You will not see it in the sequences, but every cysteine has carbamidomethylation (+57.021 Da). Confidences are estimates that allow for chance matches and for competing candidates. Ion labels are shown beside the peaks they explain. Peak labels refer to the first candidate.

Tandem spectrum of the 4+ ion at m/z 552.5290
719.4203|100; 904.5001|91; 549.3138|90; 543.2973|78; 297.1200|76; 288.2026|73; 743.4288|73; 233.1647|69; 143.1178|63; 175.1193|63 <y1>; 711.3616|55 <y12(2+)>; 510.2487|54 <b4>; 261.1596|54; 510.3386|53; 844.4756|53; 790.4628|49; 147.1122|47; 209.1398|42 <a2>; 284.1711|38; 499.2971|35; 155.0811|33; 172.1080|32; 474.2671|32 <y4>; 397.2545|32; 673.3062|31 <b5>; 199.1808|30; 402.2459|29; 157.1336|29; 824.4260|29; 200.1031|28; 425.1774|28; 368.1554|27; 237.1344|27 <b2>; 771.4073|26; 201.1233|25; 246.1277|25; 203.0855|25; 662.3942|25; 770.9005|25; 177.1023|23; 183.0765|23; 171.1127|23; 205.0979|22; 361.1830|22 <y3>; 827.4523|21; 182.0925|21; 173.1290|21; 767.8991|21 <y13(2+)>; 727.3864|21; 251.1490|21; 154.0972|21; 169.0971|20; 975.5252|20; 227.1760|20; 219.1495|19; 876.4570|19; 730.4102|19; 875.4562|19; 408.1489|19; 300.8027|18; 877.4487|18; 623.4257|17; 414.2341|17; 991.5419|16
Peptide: HVCIYLGLEEREPHLGER, probability 90%
PTMs: only the fixed ones
Formula: C96H151N29O29S
Monoisotopic mass: 2206.0953 Da
Precursor mass error: -3.8 ppm
Backbone bonds with an ion: 7 of 17
From protein: Nicotinate phosphoribosyltransferase (Naprt, Q6XQN1)
Species: Rattus norvegicus
Neutral mass: 2206.087 Da
Probably co-isolated: QANAGLFNLR [z=2] - 200.1031 b2, 288.2026 y2, 402.2459 y3, 549.3138 y4, 662.3942 y5, 719.4203 y6, 904.5001 y8

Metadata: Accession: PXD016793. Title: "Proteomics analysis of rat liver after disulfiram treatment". Origin (species): Rattus norvegicus. Liver homogenized in sodium deoxycholate buffer, reduced/alkylated (TCEP, chloroacetamide), trypsin digested, SDB-RPS StageTip cleanup; nanoLC C18 120 min gradient, Q Exactive HF-X DDA top20 HCD positive mode; MaxQuant LFQ. Sample conditions: strain: Sprague-Dawley; material: liver; treatment: none (standard diet alone); dose: 0 mg/kg body weight; medium: standard diet; time: 12 weeks. Peptides were produced with trypsin as the protease. The fragments were produced by HCD.